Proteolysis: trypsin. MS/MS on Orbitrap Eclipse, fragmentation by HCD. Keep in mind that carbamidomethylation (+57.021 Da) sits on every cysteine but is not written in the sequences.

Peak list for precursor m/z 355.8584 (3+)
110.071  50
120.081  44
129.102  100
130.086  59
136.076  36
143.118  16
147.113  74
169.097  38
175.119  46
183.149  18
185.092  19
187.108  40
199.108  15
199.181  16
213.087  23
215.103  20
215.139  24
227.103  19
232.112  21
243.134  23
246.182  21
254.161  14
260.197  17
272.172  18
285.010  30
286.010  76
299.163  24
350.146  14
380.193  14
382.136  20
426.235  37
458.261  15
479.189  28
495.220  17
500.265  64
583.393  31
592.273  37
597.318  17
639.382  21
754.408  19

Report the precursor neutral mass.
Multiplying (m/z − 1.00728) by 3 gives a neutral mass of 1064.553 Da.

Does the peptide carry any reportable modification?
Modifications to report: none.

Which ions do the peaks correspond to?
147.113 (y_1) | 260.197 (y_2) | 639.382 (y_5) | 754.408 (y_6) | 426.235 (y_7^2+) | 215.103 (b_2) | 129.102 (y_1-H2O) | 130.086 (y_1-NH3) | 187.108 (a_2) | 350.146 (int. PDH) | 380.193 (int. HEL) | 382.136 (int. DHE) | 479.189 (int. PDHE) | 495.220 (int. DHEL) | 592.273 (int. PDHEL) | 110.071 (Imm-H)

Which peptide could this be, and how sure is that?
VDPDHELIK
Probability: 99%

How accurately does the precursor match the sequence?
Calc. m/z 355.8574, error +2.9 ppm.